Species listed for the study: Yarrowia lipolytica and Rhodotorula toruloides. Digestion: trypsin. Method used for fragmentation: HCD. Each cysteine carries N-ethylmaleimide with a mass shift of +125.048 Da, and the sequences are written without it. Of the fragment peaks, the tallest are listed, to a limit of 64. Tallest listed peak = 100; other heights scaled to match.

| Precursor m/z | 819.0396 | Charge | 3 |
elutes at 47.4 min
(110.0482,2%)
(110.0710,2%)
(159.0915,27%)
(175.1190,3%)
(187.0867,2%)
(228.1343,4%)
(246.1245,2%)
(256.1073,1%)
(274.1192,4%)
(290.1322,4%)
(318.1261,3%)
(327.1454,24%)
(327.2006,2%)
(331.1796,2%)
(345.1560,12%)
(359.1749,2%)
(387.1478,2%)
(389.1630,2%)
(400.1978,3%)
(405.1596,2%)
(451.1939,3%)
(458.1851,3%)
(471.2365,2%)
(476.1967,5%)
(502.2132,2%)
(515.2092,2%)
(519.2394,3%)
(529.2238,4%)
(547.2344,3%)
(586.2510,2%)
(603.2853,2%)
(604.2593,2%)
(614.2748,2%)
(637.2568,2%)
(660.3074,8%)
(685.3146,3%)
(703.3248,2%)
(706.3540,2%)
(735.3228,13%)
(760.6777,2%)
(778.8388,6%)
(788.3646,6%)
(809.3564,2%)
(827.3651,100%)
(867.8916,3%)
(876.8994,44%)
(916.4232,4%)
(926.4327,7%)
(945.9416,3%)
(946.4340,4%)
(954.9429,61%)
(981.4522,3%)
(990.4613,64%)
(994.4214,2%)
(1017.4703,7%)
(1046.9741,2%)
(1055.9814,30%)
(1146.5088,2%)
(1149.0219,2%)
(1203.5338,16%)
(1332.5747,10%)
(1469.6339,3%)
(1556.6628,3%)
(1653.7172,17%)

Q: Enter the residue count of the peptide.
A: Residues: 23.

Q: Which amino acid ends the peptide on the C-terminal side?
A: Arginine, written R.

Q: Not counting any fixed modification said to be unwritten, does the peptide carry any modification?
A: None.

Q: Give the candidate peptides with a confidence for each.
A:
1. ASWMAGVVPSHEGETQQGNANER (0.99)

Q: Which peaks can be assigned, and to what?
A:
y15^2+	827.37
y19^2+	990.46
y18^2+	954.94
y16^2+	876.90
y20^2+	1055.98
W immonium	159.09
b3-18	327.15
y15	1653.72
y11	1203.53
y13^2+	735.32
b3	345.16
y12	1332.57
y6	660.31
y9	1017.47
y17^2+	926.43
y7	788.36
y14^2+	778.84
b4	476.20
b5-18	529.22
int. SW	274.12
y18-17^2+	946.43
int. AGV	228.13
int. WM-28	290.13
y8	916.42
y16-18^2+	867.89
b5	547.23
y14	1556.66
y13	1469.63
int. PSHE	451.19
y3-18	400.20
b4-18	458.19
y19-18^2+	981.45
a5	519.24
b7-18	685.31
y18-18^2+	945.94
y1	175.12
int. WM	318.13
y21^2+	1149.02
b7	703.32
int. MAGV	359.17
y10	1146.51
int. AGVV	327.20
int. SWM	405.16
int. PSHEGE	637.26
b6	604.26
y20-18^2+	1046.97
int. WMA	389.16
H immonium	110.07
int. SWM-18	387.15
y5	603.29
int. SW-28	246.12
int. SW-18	256.11

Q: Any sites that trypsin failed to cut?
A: No missed cleavages.

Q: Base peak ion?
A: It is y15^2+ at m/z 827.3651: the last 15 residues (PSHEGETQQGNANER), charge 2+.

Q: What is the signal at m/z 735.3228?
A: The peak at m/z 735.3228 belongs to y13^2+, i.e. the last 13 residues (HEGETQQGNANER), charge 2+.

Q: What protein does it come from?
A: Uncharacterized protein (FGENESH: predicted gene_5.562, A0A0K3CIV0, Rhodotorula toruloides), residues 79 to 101.